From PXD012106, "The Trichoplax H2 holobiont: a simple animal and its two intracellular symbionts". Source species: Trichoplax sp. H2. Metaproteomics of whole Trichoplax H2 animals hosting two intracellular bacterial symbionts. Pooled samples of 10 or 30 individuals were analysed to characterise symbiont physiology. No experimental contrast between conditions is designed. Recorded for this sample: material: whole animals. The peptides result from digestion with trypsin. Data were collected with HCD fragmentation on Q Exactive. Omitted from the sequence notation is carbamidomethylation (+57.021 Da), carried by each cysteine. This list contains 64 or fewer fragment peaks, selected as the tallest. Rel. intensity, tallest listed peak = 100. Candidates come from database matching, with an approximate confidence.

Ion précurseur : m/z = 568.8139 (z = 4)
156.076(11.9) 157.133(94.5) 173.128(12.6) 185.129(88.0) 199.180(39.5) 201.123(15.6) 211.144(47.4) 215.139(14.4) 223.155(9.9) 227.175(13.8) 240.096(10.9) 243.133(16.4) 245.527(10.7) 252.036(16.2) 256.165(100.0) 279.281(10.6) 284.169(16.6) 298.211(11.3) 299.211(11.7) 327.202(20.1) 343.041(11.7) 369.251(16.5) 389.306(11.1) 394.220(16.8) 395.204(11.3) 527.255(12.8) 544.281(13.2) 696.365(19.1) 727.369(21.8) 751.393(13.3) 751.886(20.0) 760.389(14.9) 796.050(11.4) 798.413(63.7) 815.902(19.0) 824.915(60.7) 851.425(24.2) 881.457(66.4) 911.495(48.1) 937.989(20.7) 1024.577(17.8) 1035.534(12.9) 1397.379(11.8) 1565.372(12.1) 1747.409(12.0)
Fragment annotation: y2 (284.169), y4 (527.255), y6 (727.369), y6³⁺ (243.133), y7 (798.413), y8 (911.495), y9 (1024.577), y12²⁺ (696.365), y13²⁺ (760.389), y14²⁺ (824.915), y15²⁺ (881.457), y16²⁺ (937.989), b3 (256.165), b4 (327.202), y3-H2O (394.220), y3-NH3 (395.204), y13-H2O²⁺ (751.393), y13-NH3²⁺ (751.886), y14-H2O²⁺ (815.902), int(AL-CO) (157.133), int(SI-CO) (173.128), int(AL) (185.129), int(LL-CO) (199.180), int(SI) (201.123), int(LL) (227.175), int(ALL) (298.211), int(LAAL) (369.251)
Sequence: AALAALLEQETHLIASIDQHK
Confidence in the match: firm
Elemental formula: C100H166N28O32 | Monoisotopic mass: 2271.2223 Da | Mass error: +1.8 ppm | Cleavages seen: 13 of 20 | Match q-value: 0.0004 | From protein: IQ motif and ubiquitin-like domain-containing protein (TRIADDRAFT_25964, B3RXX4) | Protein positions: 195-215 | Measured neutral mass: 2271.226 Da | Order not shown by the fragments: A1-L3, E10-H12, S16-I17, D18-Q19, H20-K21